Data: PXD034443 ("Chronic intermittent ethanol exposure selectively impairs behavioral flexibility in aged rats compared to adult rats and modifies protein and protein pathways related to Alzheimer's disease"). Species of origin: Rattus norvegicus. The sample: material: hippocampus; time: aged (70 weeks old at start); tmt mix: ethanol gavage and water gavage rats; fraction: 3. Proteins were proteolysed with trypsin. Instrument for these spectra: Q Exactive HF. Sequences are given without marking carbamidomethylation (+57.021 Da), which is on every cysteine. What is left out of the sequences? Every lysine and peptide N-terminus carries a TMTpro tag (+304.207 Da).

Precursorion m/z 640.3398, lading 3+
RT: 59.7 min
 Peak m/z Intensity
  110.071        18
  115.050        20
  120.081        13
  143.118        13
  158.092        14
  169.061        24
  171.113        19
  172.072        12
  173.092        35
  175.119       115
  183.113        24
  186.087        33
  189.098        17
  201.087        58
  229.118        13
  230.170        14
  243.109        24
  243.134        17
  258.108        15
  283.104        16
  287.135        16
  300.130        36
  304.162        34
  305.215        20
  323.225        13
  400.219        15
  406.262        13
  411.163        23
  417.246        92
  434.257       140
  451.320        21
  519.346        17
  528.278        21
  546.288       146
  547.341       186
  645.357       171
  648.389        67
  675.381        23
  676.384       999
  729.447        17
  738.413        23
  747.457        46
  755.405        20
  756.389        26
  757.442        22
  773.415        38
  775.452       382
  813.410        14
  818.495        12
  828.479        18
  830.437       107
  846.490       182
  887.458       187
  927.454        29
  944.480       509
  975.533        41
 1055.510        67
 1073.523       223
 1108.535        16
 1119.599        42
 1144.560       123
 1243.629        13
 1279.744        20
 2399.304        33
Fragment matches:
175.119: y1
304.162: y2
417.246: y3
546.288: y4
645.357: y5
773.415: y6
830.437: y7
887.458: y8
944.480: y9
1073.523: y10
1144.560: y11
1243.629: y12
434.257: b1
547.341: b2
676.384: b3
775.452: b4
846.490: b5
975.533: b6
158.092: y1-NH3
287.135: y2-NH3
400.219: y3-NH3
528.278: y4-H2O
755.405: y6-H2O
756.389: y6-NH3
813.410: y7-NH3
927.454: y9-NH3
1055.510: y10-H2O
757.442: b4-H2O
828.479: b5-H2O
406.262: a1
519.346: a2
648.389: a3
747.457: a4
818.495: a5
115.050: internal-GG
143.118: internal-VA-CO
171.113: internal-VA
172.072: internal-GGG
173.092: internal-AE-CO
186.087: internal-GQ
201.087: internal-AE
229.118: internal-EV
243.109: internal-GGQ
243.134: internal-LE
258.108: internal-AEG
300.130: internal-GGGQ
305.215: tag ion
Assignment: ELEVAEGGGQVELER
Match confidence: almost certain
Chemical formula: C75[13C]7H136N20[15N]2O30; Calculated mass: 1917.9968 Da; Share of listed intensity explained: 93%; Bonds covered: 14 of 14; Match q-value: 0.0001; Measured neutral mass: 1917.998 Da; Stretches of unproven order: none